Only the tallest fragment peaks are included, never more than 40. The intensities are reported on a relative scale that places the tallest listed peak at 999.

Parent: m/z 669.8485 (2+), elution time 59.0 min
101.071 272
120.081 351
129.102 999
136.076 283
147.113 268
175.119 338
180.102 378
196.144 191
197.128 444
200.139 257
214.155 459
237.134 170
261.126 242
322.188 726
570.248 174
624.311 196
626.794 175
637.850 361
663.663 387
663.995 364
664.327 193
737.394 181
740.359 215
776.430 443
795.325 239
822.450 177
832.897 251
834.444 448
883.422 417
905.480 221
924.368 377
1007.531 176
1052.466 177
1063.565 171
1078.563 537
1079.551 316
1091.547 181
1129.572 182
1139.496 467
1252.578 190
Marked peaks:
136.076 Imm-Y
175.119 y1
197.128 b2-CH4SO
261.126 b2
637.850 precursor-CH4SO²⁺
822.450 y7
1007.531 y9
1078.563 y10
Potential peptides:
1. IM(+15.99)ANANILYGSR: 60%
Measured neutral mass: 1337.682 Da

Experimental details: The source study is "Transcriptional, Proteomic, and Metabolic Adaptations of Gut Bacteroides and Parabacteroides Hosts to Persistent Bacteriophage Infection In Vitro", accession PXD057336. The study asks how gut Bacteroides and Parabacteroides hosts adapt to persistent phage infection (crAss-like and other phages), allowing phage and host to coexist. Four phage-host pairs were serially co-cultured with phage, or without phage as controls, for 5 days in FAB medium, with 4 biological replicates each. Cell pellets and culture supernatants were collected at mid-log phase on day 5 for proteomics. Proteolytic enzyme: trypsin. These are HCD spectra acquired on Orbitrap Exploris 480.